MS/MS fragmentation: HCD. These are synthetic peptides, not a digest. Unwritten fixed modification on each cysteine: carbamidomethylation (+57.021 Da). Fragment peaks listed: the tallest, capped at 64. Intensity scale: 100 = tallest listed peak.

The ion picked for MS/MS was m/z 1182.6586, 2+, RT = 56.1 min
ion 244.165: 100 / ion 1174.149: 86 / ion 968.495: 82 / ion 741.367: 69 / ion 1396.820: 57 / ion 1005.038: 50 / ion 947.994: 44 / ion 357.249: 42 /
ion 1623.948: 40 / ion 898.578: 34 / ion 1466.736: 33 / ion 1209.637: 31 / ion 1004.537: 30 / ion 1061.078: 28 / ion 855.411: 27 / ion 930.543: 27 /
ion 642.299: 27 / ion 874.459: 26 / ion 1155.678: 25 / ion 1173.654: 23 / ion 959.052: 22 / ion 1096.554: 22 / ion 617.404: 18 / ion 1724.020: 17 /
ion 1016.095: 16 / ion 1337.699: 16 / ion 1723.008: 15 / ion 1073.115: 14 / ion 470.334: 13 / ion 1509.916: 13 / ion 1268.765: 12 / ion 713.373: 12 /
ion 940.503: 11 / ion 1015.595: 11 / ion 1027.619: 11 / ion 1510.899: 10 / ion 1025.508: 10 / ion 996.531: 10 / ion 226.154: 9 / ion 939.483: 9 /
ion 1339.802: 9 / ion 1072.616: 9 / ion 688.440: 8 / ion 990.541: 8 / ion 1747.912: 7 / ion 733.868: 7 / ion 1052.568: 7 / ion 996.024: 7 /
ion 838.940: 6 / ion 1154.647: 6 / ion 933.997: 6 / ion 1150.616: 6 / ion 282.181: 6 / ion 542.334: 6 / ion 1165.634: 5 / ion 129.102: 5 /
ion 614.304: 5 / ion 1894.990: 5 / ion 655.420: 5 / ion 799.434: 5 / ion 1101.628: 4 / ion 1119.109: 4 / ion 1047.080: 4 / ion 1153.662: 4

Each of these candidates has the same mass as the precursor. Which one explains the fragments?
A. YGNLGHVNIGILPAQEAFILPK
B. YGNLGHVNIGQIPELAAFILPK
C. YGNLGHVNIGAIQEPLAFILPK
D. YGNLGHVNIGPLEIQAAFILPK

Answer: C
Series b and y, matched ions: 26 for A, 26 for B, 35 for C and 26 for D.

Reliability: almost certain, 99%
Peak identities:
129.102: y1-H2O+
226.154: y2-H2O+
244.165: y2+
282.181: int. PLA
357.249: y3+
470.334: y4+
542.334: int. PLAFI
614.304: a6+
617.404: y5+
642.299: b6+
655.420: int. PLAFIL
688.440: y6+
713.373: a7+
733.868: b14++
741.367: b7+
838.940: b16++
855.411: b8+
874.459: b17++
898.578: y8+
930.543: y17++
939.483: b18-NH3++
940.503: a9+
947.994: b18++
959.052: y18++
968.495: b9+
996.024: b19-NH3++
996.531: b19-NH3++ 13C
1004.537: b19++
1005.038: b19++ 13C
1015.595: y19++
1016.095: y19++ 13C
1025.508: b10+
1027.619: y9+
1052.568: b20-NH3++
1061.078: b20++
1072.616: y20++
1073.115: y20++ 13C
1096.554: b11+
1155.678: y10+
1173.654: precursor-H2O++
1174.149: precursor-NH3++
1209.637: b12+
1268.765: y11+
1337.699: b13+
1339.802: y12+
1396.820: y13+
1466.736: b14+
1509.916: y14+
1623.948: y15+
1723.008: y16+
1724.020: y16+ 13C
1747.912: b17+
1894.990: b18+